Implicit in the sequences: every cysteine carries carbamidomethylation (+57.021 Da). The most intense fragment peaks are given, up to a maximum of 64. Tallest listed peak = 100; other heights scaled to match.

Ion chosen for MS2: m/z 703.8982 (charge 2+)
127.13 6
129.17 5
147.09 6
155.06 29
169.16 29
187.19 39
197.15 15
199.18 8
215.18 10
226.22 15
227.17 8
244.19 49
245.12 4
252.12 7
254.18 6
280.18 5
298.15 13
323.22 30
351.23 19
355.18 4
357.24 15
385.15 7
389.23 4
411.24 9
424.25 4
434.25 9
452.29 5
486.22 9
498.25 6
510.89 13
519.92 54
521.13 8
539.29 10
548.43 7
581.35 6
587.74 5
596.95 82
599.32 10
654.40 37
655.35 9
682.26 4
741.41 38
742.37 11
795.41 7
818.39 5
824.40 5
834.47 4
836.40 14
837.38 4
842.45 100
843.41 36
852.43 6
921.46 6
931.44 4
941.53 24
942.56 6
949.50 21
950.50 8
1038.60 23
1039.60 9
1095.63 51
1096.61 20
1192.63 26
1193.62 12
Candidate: TLPGPVTSPAELPK [very strong]
Explained intensity: 71% | Bond coverage: 11 of 13 | From protein: glutamine synthetase (A0A3Q7IRF8) | Residues: 39-52
Fragment ions:
- y1 +K, 147.09
- y2 +P, 244.19
- y3 +L, 357.24
- y4 +E, 486.22
- y6 +PA, 654.40
- y7 +S, 741.41
- y8 +T, 842.45
- y9 +V, 941.53
- y10 +P, 1038.60
- y10(2+), 519.92
- y11 +G, 1095.63
- y12 +P, 1192.63
- y12(2+), 596.95
- b2 +TL, 215.18
- b10, 921.46
- y1-H2O, 129.17
- y2-H2O, 226.22
- y8-H2O, 824.40
- y10-H2O(2+), 510.89
- b2-H2O, 197.15
- b4-H2O, 351.23
- a2, 187.19
- y5-H2O or y11-H2O(2+), 539.29
- y6 iso1, 655.35
- y7 iso1, 742.37
- y8 iso1, 843.41
- y9 iso1, 942.56
- y10 iso1, 1039.60
- y11 iso1, 1096.61
- y12 iso1, 1193.62

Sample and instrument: The origin of the sample is Solanum lycopersicum. Sample details: strain: Micro-Tom; material: fruit plastoglobules. The digest was prepared with trypsin. The instrument used was Orbitrap Exploris 480. The fragment scans are low resolution (about ±0.5 m/z).